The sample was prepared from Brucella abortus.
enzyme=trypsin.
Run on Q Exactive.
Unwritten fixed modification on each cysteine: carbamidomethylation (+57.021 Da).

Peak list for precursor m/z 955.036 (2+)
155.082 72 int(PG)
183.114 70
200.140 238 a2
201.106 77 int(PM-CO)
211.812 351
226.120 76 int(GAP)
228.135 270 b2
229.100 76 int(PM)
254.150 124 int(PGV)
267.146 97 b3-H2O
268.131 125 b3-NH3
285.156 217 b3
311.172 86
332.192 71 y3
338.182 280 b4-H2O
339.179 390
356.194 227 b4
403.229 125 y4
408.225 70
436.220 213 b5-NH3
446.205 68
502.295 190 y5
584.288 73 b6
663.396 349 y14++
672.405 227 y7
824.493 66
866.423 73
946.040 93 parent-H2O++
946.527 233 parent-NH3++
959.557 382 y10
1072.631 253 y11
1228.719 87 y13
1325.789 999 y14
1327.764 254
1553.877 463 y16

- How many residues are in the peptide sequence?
  Residue count: 20.

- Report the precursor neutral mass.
  The calculation (m/z − 1.00728) × 2 returns 1908.057 Da.

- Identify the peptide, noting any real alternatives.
  QVGAPMPGVISTVAVVAGQK
P(correct): 99%

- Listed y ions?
  y3, y4, y5, y7, y10, y11, y13, y14 and y16.

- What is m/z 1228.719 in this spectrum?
  At m/z 1228.719 the ion is y13, which denotes the last 13 residues (GVISTVAVVAGQK), charge 1+.

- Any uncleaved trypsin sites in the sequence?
  None present.

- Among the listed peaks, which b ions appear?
  b2, b3, b4 and b6.